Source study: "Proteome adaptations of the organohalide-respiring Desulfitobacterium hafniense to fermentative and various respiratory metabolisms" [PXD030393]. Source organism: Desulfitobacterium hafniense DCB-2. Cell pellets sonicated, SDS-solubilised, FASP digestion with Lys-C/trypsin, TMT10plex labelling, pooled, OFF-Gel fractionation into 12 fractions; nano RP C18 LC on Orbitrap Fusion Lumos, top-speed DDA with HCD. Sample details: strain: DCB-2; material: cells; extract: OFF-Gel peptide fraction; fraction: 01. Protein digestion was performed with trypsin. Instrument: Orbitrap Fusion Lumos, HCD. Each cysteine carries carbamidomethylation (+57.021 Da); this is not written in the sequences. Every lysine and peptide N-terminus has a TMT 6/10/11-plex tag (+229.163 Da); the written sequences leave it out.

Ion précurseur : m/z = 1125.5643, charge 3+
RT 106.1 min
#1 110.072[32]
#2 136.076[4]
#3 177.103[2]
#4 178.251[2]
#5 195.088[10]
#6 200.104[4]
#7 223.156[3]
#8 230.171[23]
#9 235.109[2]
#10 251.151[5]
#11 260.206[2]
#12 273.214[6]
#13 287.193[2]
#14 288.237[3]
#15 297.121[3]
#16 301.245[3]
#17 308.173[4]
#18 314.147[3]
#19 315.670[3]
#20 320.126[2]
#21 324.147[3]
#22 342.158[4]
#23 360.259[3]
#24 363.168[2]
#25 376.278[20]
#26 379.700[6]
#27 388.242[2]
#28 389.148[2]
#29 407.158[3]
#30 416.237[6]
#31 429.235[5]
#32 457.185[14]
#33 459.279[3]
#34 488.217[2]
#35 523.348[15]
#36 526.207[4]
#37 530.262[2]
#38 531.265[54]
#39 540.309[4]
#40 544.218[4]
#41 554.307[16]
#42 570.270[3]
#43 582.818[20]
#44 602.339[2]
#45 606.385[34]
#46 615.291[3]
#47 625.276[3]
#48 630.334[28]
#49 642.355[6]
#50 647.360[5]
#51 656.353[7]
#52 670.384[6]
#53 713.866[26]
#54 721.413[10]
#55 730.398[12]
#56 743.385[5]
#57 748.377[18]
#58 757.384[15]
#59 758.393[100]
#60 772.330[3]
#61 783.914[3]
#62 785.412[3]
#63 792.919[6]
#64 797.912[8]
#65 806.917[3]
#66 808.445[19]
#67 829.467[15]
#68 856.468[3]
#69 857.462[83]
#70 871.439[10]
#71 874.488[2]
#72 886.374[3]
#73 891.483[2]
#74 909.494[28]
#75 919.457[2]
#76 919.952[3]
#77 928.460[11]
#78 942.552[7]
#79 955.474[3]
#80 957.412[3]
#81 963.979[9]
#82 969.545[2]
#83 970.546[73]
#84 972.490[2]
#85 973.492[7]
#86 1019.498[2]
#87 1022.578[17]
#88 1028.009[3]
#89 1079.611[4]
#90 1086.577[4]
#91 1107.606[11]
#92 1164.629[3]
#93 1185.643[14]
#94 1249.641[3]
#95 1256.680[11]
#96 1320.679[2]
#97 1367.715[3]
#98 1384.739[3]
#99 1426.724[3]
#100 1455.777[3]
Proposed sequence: GEDVQVLHGFDSVENAQAYLTSDM(+15.99)FK (99%)
Precursor error: +5.0 ppm | From protein: DUF1330 domain-containing protein (Dhaf_0517, B8FUT8) | Residues the ladder does not order: T21-S22
Explained peaks: imm. H (110.072); imm. Y (136.076); int. HG (195.088); int. AQ (200.104); int. LH-CO (223.156); whole tag (230.171); int. AY (235.109); int. LH (251.151); b1 (287.193); int. LHG (308.173); int. NAQ (314.147); int. GFD (320.126); int. HGF (342.158); int. QAY (363.168); y1 (376.278); a2 (388.242); int. GFDS (407.158); b2 (416.237); int. HGFD (457.185); y2 (523.348); b3 (531.265); b8++ (554.307); b9++ (582.818); a4 (602.339); y3-CH4SO (606.385); b4 (630.334); b10++ (656.353); y3 (670.384); b11++ (713.866); y4-CH4SO (721.413); a5 (730.398); b12-H2O++ (748.377); b12++ (757.384); b5 (758.393); y4 (785.412); b13-H2O++ (797.912); b13++ (806.917); y5-CH4SO (808.445); a6 (829.467); b6 (857.462); b14++ (871.439); y6-CH4SO (909.494); b15-H2O++ (919.457); b15-NH3++ (919.952); b15++ (928.460); a7 (942.552); y6-H2O (955.474); b16++ (963.979); b7 (970.546); y6 (973.492); b17-NH3++ (1019.498); y7-CH4SO (1022.578); b17++ (1028.009); a8 (1079.611); y7 (1086.577); b8 (1107.606); b9 (1164.629); y8-CH4SO (1185.643); y8 (1249.641); y9-CH4SO (1256.680); y9 (1320.679); y10-CH4SO (1384.739); b11 (1426.724); y11-CH4SO (1455.777)